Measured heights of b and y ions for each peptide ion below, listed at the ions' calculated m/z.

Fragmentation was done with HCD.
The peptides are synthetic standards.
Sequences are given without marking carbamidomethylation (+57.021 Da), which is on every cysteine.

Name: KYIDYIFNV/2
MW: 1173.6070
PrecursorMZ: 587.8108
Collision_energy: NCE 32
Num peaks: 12
118.0863 20 y1
232.1292 45 y2
292.1656 6 b2
379.1976 9 y3
405.2496 23 b3
492.2816 2 y4
520.2766 25 b4
655.3450 14 y5
683.3399 70 b5
796.4240 100 b6
943.4924 32 b7
1057.5353 9 b8

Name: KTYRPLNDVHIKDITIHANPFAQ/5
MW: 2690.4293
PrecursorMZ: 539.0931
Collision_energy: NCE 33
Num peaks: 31
147.0764 100 y1
218.1135 28 y2
230.1499 1 b2
275.1608 1 b4++
408.8876 2 b10+++
437.2507 1 b7++
446.5823 1 b11+++
489.2806 6 b12+++
494.7642 12 b8++
527.6230 3 b13+++
544.2984 4 b9++
565.3176 3 b14+++
599.0002 2 b15+++
612.8278 28 b10++
636.6949 6 b16+++
669.3699 10 b11++
682.3812 12 b17+++
706.0602 16 b18+++
733.4174 1 b12++
734.4014 5 y13++
744.0746 45 b19+++
776.4255 6 b20+++
790.9308 2 b13++
825.4483 2 b21+++
847.4728 1 b14++
897.9967 2 b15++
954.5387 3 b16++
988.5211 5 b8
1023.0682 1 b17++
1087.5895 2 b9
1115.6082 1 b19++

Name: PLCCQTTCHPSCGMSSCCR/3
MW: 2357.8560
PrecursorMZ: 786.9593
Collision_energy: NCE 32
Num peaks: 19
175.1190 7 y1
211.1441 19 b2
371.1747 15 b3
601.2145 20 y10++
659.2640 7 b5
669.2443 15 y5
760.3116 7 b6
800.2831 14 y13++
800.2848 14 y6
850.8069 14 y14++
857.3063 22 y7
861.3593 6 b7
994.8516 16 y16++
1017.3369 15 y8
1074.8669 33 y17++
1104.3689 22 y9
1131.4089 15 y18++
1201.4218 100 y10
1338.4806 10 y11

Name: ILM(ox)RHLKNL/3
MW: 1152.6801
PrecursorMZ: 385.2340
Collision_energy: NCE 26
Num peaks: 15
132.1019 7 y1
227.1754 5 b2
246.1448 8 y2
334.1891 2 b5++
374.2398 5 y3
390.7456 2 y6++
454.7786 11 b7++
464.2633 33 y7++
487.3239 3 y4
511.8000 17 b8++
520.8053 100 y8++
530.3119 1 b4
624.3828 1 y5
667.3708 8 b5
780.4549 4 b6

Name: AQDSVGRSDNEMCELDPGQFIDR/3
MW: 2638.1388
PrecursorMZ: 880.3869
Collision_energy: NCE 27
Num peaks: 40
175.1190 8 y1
200.1030 11 b2
290.1459 5 y2
315.1299 5 b3
402.1619 2 b4
403.2299 3 y3
416.7192 27 y7++
474.2327 3 y8++
501.2303 1 b5
550.2984 9 y4
580.2523 10 b11++
645.7726 3 b12++
675.3113 2 y11++
678.3569 2 y5
714.3529 4 b7
725.7879 4 b13++
735.3784 7 y6
740.8316 2 y12++
790.3092 11 b14++
832.4312 100 y7
846.8513 3 b15++
904.3647 9 b16++
916.4119 3 b9
947.4581 28 y8
1030.4548 3 b10
1045.4312 1 b19++
1060.5422 12 y9
1069.9651 6 y18++
1119.4994 1 y19++
1159.4974 11 b11
1163.0154 4 y20++
1189.5848 8 y10
1220.5288 8 y21++
1290.5380 17 b12
1349.6155 7 y11
1450.5686 2 b13
1480.6559 1 y12
1579.6112 2 b14
1692.6952 2 b15
1807.7222 5 b16

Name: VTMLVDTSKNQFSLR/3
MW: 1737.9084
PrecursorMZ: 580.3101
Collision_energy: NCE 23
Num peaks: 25
175.1190 2 y1
201.1234 32 b2
288.2030 1 y2
332.1638 7 b3
375.2350 3 y3
445.2479 11 b4
446.7536 1 y7++
490.2696 3 y8++
522.3035 5 y4
540.7935 9 y9++
544.3163 4 b5
598.3069 40 y10++
609.3134 2 b11++
647.8411 60 y11++
650.3621 2 y5
659.3433 1 b6
682.8476 1 b12++
704.3832 45 y12++
726.3636 2 b13++
760.3909 2 b7
769.9034 100 y13++
820.4272 37 y14++
975.5179 1 b9
1080.5796 1 y9
1195.6066 1 y10

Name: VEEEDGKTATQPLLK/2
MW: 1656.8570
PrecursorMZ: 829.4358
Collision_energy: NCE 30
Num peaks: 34
147.1128 32 y1
229.1183 57 b2
260.1969 44 y2
358.1609 23 b3
373.2809 5 y3
394.1771 2 b7++
470.3337 100 y4
487.2035 12 b4
528.8242 10 y10++
594.7726 15 b11++
598.3923 8 y5
602.2304 21 b5
643.2990 21 b12++
650.8590 24 y12++
659.2519 7 b6
699.4399 20 y6
699.8410 8 b13++
715.3803 88 y13++
756.3831 2 b14++
770.4771 32 y7
779.9016 40 y14++
787.3469 16 b7
871.5247 86 y8
888.3945 16 b8
959.4316 11 b9
999.6197 12 y9
1056.6411 45 y10
1060.4794 5 b10
1171.6681 27 y11
1188.5378 45 b11
1300.7107 15 y12
1398.6747 15 b13
1429.7533 15 y13
1511.7588 8 b14

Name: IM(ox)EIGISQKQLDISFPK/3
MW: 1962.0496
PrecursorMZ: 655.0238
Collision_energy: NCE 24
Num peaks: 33
147.1128 1 y1
244.1656 16 y2
261.1267 26 b2
390.1693 16 b3
391.2340 2 y3
474.2635 2 y8++
478.2660 3 y4
503.2534 7 b4
538.3110 4 y9++
560.2748 3 b5
572.8052 5 b10++
591.3501 8 y5
602.3402 1 y10++
629.3472 3 b11++
645.8563 17 y11++
673.3589 5 b6
686.8607 5 b12++
702.3983 4 y12++
706.3770 8 y6
730.9090 35 y13++
743.4027 2 b13++
760.3909 1 b7
786.9187 1 b14++
787.4510 23 y14++
819.4611 8 y7
851.9724 100 y15++
888.4495 2 b8
925.4901 37 y16++
947.5197 7 y8
1016.5445 1 b9
1075.6146 2 y9
1290.7052 1 y11
1460.8108 1 y13

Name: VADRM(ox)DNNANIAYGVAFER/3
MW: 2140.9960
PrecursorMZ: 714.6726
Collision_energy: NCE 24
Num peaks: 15
175.1190 7 y1
421.2138 7 y7++
466.6982 20 b8++
502.2167 30 b9++
522.2671 27 y4
559.2382 69 b10++
615.7802 80 b11++
621.3355 16 y5
651.2988 27 b12++
678.3569 75 y6
841.4203 100 y7
912.4574 98 y8
1025.5415 10 y9
1117.4691 19 b10
1139.5844 12 y10

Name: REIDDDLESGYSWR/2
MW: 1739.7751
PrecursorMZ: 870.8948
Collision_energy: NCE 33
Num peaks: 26
175.1190 50 y1
286.1510 12 b2
361.1983 9 y2
399.2350 8 b3
448.2303 7 y3
493.7249 3 b8++
514.2620 100 b4
611.2936 4 y4
629.2889 80 b5
668.3151 9 y5
744.3159 100 b6
755.3471 48 y6
857.4000 11 b7
884.3897 11 y7
986.4425 36 b8
997.4738 98 y8
1073.4746 6 b9
1112.5007 69 y9
1130.4960 20 b10
1227.5277 66 y10
1293.5593 16 b11
1342.5546 13 y11
1380.5914 17 b12
1455.6387 13 y12
1566.6707 11 b13
1584.6813 13 y13

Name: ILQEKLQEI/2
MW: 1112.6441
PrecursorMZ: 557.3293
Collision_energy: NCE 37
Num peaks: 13
132.1019 100 y1
227.1754 92 b2
261.1445 10 y2
355.2340 32 b3
389.2031 27 y3
484.2766 26 b4
502.2871 8 y4
612.3715 58 b5
630.3821 74 y5
725.4556 25 b6
759.4247 62 y6
887.4833 43 y7
1000.5673 21 y8

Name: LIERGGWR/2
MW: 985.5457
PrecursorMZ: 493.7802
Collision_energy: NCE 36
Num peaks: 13
175.1190 100 y1
227.1754 36 b2
316.1748 64 y5++
356.2180 2 b3
361.1983 7 y2
380.6961 14 y6++
418.2197 12 y3
437.2381 19 y7++
475.2412 78 y4
512.3191 16 b4
626.3621 15 b6
760.3849 5 y6
812.4413 27 b7

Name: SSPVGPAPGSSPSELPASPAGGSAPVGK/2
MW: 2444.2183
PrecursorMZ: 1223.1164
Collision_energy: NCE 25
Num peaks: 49
147.1128 2 y1
175.0713 1 b2
204.1343 15 y2
272.1241 6 b3
303.2027 1 y3
371.1925 14 b4
400.2554 75 y4
428.2140 14 b5
471.2926 19 y5
525.2667 5 b6
558.3246 8 y6
596.3038 65 b7
615.3461 8 y7
672.3675 16 y8
693.3566 4 b8
743.4046 3 y9
750.3781 12 b9
761.3990 1 y17++
837.4101 16 b10
840.4574 63 y10
924.4421 27 b11
925.4681 77 y21++
927.4894 22 y11
960.9867 2 y22++
998.5266 3 y12
1009.5131 40 y23++
1021.4949 1 b12
1038.0238 83 y24++
1087.5580 1 y25++
1095.5793 100 y13
1108.5270 2 b13
1136.0845 99 y26++
1179.6005 3 y27++
1208.6633 17 y14
1237.5696 9 b14
1337.7059 3 y15
1350.6536 36 b15
1424.7380 2 y16
1447.7063 1 b16
1518.7434 5 b17
1521.7908 28 y17
1605.7755 8 b18
1608.8228 10 y18
1695.8549 2 y19
1752.8762 2 y20
1773.8654 1 b20
1849.9291 23 y21
1920.9662 1 y22
1974.9403 1 b23